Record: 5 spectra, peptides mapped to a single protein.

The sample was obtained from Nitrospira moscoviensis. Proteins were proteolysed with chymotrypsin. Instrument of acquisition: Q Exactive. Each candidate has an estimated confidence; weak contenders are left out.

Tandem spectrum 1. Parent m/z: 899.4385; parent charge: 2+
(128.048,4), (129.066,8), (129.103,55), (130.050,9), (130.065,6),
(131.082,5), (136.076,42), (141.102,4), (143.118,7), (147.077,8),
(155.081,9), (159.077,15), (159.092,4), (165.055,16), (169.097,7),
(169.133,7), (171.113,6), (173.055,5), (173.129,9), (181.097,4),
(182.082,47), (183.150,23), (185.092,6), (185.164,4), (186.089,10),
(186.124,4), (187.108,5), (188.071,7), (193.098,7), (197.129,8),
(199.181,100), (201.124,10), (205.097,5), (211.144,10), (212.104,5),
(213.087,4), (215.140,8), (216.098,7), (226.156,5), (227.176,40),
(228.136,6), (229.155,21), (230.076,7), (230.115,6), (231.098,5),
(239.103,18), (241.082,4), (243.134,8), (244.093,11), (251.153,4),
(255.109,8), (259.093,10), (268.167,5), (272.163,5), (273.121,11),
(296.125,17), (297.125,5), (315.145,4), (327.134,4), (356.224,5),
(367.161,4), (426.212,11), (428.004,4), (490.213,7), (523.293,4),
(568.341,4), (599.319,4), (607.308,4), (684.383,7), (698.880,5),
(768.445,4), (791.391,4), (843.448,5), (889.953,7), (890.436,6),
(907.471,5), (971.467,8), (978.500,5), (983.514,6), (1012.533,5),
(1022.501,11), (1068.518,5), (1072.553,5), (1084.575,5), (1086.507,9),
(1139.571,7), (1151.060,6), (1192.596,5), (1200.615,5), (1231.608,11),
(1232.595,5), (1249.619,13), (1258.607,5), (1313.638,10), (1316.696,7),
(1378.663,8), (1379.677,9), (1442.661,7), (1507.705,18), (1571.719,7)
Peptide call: LIEEGGIDRTM(ox)ISAGGY (prob. 99%)
Peak labels:
182.082: y1+
239.103: y2+
296.125: y3+
367.161: y4+
971.467: y9+
1086.507: y10+
1313.638: y13+
1442.661: y14+
1571.719: y15+
227.176: b2+
356.224: b3+
983.514: b9+
1084.575: b10+
1231.608: b11+
907.471: y9-CH4SO+
1022.501: y10-CH4SO+
1192.596: y12-CH4SO+
1249.619: y13-CH4SO+
1378.663: y14-CH4SO+
1507.705: y15-CH4SO+
607.308: b11-H2O++
199.181: a2+
890.436: parent-H2O++
186.089: int(AGG)
216.098: int(SAG)
228.136: int(GGI)
244.093: int(EGG)
272.163: int(ISA)
273.121: int(SAGG)
136.076: immonium Y
1379.677: y14-CH4SO+ isotope

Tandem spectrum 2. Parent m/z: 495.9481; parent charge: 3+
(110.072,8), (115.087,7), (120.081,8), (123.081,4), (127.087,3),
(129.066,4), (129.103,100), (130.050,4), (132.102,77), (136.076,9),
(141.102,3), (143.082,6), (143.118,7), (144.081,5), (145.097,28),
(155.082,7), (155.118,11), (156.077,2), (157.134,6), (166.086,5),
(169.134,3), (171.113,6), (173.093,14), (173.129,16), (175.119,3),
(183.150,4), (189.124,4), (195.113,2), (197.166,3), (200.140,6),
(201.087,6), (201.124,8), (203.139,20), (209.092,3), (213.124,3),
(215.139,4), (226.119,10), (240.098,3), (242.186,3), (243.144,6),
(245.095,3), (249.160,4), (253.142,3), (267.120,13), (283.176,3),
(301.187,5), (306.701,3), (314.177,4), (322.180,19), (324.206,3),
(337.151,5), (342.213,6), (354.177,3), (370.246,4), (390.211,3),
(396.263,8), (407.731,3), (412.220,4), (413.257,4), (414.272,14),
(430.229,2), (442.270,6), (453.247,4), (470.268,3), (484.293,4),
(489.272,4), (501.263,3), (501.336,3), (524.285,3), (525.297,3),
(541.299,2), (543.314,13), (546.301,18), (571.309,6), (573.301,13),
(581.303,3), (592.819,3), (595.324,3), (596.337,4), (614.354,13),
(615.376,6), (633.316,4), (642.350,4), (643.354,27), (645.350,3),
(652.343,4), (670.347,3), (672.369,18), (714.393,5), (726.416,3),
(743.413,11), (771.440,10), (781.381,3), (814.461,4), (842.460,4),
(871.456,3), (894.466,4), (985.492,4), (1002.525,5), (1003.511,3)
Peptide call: TAKLEAEQNKVAAL (prob. 99%)
Peak labels:
132.102: y1+
203.139: y2+
501.336: y5+
615.376: y6+
173.093: b2+
301.187: b3+
414.272: b4+
543.314: b5+
614.354: b6+
871.456: b8+
985.492: b9+
642.350: b12++
726.416: y7-NH3+
155.082: b2-H2O+
283.176: b3-H2O+
396.263: b4-H2O+
525.297: b5-H2O+
596.337: b6-H2O+
145.097: a2+
743.413: parent++
342.213: int(NKV)
370.246: int(KVAA)
442.270: int(AKLE)

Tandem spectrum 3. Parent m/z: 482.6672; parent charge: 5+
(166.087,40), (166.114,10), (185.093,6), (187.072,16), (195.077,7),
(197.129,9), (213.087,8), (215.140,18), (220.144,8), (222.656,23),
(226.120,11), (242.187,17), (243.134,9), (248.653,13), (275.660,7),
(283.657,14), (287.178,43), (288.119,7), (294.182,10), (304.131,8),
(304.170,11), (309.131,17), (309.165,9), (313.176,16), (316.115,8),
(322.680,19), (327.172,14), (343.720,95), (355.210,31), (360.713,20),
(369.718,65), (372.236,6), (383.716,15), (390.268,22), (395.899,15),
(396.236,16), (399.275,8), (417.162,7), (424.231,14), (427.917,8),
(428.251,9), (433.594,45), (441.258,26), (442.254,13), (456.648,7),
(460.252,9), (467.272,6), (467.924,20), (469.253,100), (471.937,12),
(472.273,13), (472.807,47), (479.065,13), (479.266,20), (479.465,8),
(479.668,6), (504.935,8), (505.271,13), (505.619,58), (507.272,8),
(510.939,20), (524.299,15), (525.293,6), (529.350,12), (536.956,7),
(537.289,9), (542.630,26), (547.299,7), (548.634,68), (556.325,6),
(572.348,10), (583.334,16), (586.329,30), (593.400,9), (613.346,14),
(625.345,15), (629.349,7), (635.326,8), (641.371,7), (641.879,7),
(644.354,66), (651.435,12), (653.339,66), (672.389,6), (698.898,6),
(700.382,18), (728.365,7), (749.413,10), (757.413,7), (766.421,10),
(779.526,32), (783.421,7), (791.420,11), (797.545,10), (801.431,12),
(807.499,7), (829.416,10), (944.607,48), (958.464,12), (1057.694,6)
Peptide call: (pyro)-QKRAGELETDAARAKDLERRL (prob. 99%)
Peak labels:
222.656: y3++
287.178: y4++
343.720: y5++
433.594: y11+++
471.937: y12+++
505.619: y13+++
548.634: y14+++
586.329: y15+++
629.349: y16+++
396.236: b3+
467.272: b4+
524.299: b5+
653.339: b6+
327.172: b6++
766.421: b7+
383.716: b7++
536.956: b15+++
556.325: y4-NH3+
641.371: y11-NH3++
749.413: y13-NH3++
507.272: b5-NH3+
635.326: b6-H2O+
625.345: a6+
479.065: parent-H2O^5
288.119: int(TDA)
417.162: int(ETDA)
428.251: int(AKDL)
442.254: int(ERR)
472.273: y12+++ isotope
479.266: parent-H2O^5 isotope
479.465: parent-H2O^5 2nd isotope
479.668: parent-H2O^5 3rd isotope
537.289: b15+++ isotope
641.879: y11-NH3++ isotope

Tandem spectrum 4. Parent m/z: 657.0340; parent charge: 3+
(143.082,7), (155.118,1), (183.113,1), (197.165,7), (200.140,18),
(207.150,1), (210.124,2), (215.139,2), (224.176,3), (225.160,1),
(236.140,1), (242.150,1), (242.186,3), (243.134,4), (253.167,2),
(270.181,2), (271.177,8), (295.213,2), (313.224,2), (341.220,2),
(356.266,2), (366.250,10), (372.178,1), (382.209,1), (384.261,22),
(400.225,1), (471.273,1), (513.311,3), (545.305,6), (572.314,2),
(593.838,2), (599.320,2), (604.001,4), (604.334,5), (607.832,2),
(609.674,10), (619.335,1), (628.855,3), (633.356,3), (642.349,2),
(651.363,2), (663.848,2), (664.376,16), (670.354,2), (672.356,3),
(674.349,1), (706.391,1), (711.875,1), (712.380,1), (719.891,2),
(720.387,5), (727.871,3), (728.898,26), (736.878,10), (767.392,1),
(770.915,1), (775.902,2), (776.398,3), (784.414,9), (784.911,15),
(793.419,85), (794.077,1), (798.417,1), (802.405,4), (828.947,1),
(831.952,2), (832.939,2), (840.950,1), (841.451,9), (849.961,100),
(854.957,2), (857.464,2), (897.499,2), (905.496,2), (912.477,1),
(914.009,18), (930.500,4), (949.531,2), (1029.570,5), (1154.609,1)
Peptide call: AAKLEEAARVKQEREQL (prob. 99%)
Peak labels:
545.305: y4+
674.349: y5+
802.405: y6+
930.500: y7+
1029.570: y8+
628.855: y10++
664.376: y11++
728.898: y12++
793.419: y13++
849.961: y14++
914.009: y15++
609.674: y15+++
949.531: y16++
633.356: y16+++
143.082: b2+
271.177: b3+
384.261: b4+
642.349: b6+
784.414: b8+
242.150: y2-H2O+
243.134: y2-NH3+
372.178: y3-NH3+
719.891: y12-H2O++
720.387: y12-NH3++
784.911: y13-NH3++
840.950: y14-H2O++
841.451: y14-NH3++
905.496: y15-NH3++
253.167: b3-H2O+
366.250: b4-H2O+
767.392: b8-NH3+
356.266: a4+
651.363: parent-NH3+++
200.140: int(AK)
242.186: int(KL)
313.224: int(AKL)

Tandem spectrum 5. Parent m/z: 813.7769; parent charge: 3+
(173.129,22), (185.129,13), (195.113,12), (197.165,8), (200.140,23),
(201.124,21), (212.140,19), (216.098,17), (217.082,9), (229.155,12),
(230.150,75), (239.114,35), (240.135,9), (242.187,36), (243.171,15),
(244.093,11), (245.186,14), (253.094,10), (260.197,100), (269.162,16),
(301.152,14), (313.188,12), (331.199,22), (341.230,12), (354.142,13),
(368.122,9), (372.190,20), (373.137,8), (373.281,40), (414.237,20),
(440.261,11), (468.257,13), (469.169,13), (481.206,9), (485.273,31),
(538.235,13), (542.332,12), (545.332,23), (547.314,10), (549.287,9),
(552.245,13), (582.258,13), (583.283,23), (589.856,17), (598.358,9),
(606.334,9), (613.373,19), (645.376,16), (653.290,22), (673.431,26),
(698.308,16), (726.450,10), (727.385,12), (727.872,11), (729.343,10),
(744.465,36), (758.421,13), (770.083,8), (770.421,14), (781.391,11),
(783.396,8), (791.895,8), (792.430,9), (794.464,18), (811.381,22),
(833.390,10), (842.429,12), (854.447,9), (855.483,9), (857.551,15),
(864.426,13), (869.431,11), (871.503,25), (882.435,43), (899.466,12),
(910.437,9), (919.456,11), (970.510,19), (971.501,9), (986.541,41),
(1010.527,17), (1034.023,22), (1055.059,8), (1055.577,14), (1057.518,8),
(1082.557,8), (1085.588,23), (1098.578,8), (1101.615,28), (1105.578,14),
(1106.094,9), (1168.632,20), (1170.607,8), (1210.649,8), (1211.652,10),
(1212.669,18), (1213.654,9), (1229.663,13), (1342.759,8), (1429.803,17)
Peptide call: TKTHDDLAKSLQDEIAKGDIKL (prob. 99%)
Peak labels:
260.197: y2+
373.281: y3+
545.332: y5+
673.431: y6+
744.465: y7+
857.551: y8+
1101.615: y10+
1229.663: y11+
1342.759: y12+
1429.803: y13+
871.503: y16++
986.541: y18++
1055.059: y19++
1105.578: y20++
230.150: b2+
331.199: b3+
468.257: b4+
583.283: b5+
698.308: b6+
811.381: b7+
882.435: b8+
1010.527: b9+
549.287: b10++
1210.649: b11+
791.895: b14++
1034.023: b19++
242.187: y2-H2O+
243.171: y2-NH3+
726.450: y7-H2O+
1211.652: y11-H2O+
1212.669: y11-NH3+
606.334: y11-H2O++
212.140: b2-H2O+
313.188: b3-H2O+
864.426: b8-H2O+
440.261: a4+
783.396: a7+
173.129: int(SL-CO)
185.129: int(LA)
200.140: int(AK)
201.124: int(SL)
216.098: int(QD-CO)
239.114: int(TH)
244.093: int(QD)
253.094: int(HD)
301.152: int(KGD)
354.142: int(THD)
368.122: int(HDD)
372.190: int(AKGD)
373.137: int(QDE)
414.237: int(KGDI)
469.169: int(THDD)
481.206: int(HDDL)

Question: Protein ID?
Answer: OmpA-like domain-containing protein (NITMOv2_2507, A0A0K2GD97).

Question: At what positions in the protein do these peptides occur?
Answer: TAKLEAEQNKVAAL (184-197), QKRAGELETDAARAKDLERRL (219-239), AAKLEEAARVKQEREQL (302-318), TKTHDDLAKSLQDEIAKGDIKL (354-375), LIEEGGIDRTMISAGGY (459-475).

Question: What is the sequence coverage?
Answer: 91 of 513 residues (18%).